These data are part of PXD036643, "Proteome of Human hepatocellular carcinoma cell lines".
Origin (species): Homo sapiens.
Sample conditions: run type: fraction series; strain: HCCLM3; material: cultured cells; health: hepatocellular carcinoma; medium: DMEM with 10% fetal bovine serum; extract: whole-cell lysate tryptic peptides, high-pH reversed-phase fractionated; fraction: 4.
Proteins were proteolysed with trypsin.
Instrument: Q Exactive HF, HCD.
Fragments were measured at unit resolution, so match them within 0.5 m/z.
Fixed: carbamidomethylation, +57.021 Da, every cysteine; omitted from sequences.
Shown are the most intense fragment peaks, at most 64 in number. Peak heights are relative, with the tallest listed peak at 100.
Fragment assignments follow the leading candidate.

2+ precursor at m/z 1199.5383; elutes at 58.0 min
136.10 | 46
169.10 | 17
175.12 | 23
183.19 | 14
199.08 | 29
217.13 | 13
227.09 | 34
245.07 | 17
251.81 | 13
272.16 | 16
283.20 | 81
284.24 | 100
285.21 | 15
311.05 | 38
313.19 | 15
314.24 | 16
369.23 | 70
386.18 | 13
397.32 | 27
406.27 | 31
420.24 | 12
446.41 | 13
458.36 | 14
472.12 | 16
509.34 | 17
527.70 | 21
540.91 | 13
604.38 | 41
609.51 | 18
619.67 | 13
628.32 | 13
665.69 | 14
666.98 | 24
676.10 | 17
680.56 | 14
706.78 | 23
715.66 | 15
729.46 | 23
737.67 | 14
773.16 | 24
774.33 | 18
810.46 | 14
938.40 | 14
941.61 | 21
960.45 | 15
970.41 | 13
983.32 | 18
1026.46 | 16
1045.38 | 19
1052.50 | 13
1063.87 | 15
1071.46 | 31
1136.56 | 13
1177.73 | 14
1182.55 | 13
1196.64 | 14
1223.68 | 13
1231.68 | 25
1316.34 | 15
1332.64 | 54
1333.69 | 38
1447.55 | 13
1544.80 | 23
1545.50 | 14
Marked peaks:
136.10: imm Y
175.12: y1
245.07: y2-17
283.20: a2
311.05: b2
458.36: b3 or y4-18
604.38: y5
666.98: y11^2+
773.16: y13^2+
1071.46: y9
1231.68: y10
1332.64: y11
1333.69: y11 iso1
1447.55: y12
1544.80: y13
Suggested sequence: FYFPEGLPDTCSNHEQTLSR (prob. 90%)
Molecular formula: C105H152N28O35S
Error: -3.1 ppm
From protein: Serine/threonine-protein phosphatase 2A regulatory subunit B'' subunit alpha (PPP2R3A, Q06190)
Location: 712-731
Protein's organism: Homo sapiens
Stretches of unproven order: F1-Y2, F3-L7, S12-E15, Q16-S19